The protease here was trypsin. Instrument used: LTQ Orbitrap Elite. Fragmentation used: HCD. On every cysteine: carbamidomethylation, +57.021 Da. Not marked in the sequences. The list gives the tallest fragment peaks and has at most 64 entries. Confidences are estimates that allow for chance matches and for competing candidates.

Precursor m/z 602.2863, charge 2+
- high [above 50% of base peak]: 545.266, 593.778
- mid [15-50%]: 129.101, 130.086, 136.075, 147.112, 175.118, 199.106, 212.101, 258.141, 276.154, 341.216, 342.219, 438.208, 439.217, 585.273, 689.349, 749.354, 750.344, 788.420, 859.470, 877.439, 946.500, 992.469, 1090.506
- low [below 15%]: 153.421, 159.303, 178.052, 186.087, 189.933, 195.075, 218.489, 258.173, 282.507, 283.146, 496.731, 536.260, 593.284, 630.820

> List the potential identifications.
NPDKFYYEK
Confidence in the match: near certain, 99%
Not ruled out: none found

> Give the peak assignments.
129.101 -> y1-H2O | 130.086 -> y1-NH3 | 136.075 -> imm. Y | 147.112 -> y1 | 195.075 -> b2-NH3 | 212.101 -> b2 | 258.141 -> y2-H2O | 276.154 -> y2 | 439.217 -> y3 | 496.731 -> y7^2 | 536.260 -> y8-H2O^2 | 545.266 -> y8^2 | 585.273 -> b5-NH3 | 593.284 -> p-H2O^2 | 593.778 -> p-NH3^2 | 749.354 -> y5 | 877.439 -> y6 | 992.469 -> y7

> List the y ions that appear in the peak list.
y1, y2, y3, y5, y6, y7 and y8.